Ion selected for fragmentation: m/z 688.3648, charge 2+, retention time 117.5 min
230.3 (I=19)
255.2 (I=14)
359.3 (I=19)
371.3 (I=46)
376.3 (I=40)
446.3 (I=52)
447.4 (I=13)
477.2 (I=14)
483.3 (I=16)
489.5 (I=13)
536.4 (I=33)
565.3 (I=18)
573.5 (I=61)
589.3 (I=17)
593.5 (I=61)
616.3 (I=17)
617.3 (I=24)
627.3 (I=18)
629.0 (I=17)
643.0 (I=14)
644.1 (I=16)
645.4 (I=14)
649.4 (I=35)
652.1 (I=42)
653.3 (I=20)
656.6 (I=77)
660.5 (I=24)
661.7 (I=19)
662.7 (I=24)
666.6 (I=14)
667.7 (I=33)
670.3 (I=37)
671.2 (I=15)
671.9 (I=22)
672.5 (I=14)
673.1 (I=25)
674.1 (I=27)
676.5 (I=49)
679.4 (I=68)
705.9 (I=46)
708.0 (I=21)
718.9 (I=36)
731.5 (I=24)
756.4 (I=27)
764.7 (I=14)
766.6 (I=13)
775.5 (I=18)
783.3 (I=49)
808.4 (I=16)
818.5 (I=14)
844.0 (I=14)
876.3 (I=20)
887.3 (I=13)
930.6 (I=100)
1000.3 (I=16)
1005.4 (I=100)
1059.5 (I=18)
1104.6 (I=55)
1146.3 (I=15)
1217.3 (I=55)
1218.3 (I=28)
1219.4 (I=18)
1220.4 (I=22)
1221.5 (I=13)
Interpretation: [+229.1629]-SEFPWEVPR [0.99]
Modified residues: a TMT 6/10/11-plex tag on the N-terminus
Elemental formula: C62[13C]4H95N14[15N]O17
Monoisotopic mass: 1374.7135 Da
Intensity explained: 33%
Bond coverage: 5 of 8
Protein match: S-adenosylmethionine synthase isoform type-1 (MAT1A, Q00266)
Observed mass: 1374.715 Da
Residues the ladder does not order: P4-E6, P8-R9
What each peak is:
- y3, 371.3
- y6, 783.3
- y7, 930.6
- y8, 1059.5
- b2, 446.3
- b3, 593.5
- b6, 1005.4
- b7, 1104.6
- y2-NH3, 255.2
- y4-NH3, 483.3
- b4-H2O, 672.5
- a3, 565.3
- prec-H2O²⁺, 679.4
- b2 iso1, 447.4

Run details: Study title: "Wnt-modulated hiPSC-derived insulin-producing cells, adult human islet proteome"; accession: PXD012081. The sample originates from Homo sapiens. Experimental condition: run type: fraction series; material: hiPSC-derived pancreatic endocrine cells and adult pancreatic islets (mixed in TMT pool); extract: basic pH reversed-phase peptide fraction. Digest: trypsin. Which instrument and fragmentation? Orbitrap Fusion and CID. MS2 resolution: low (0.5 m/z tolerance).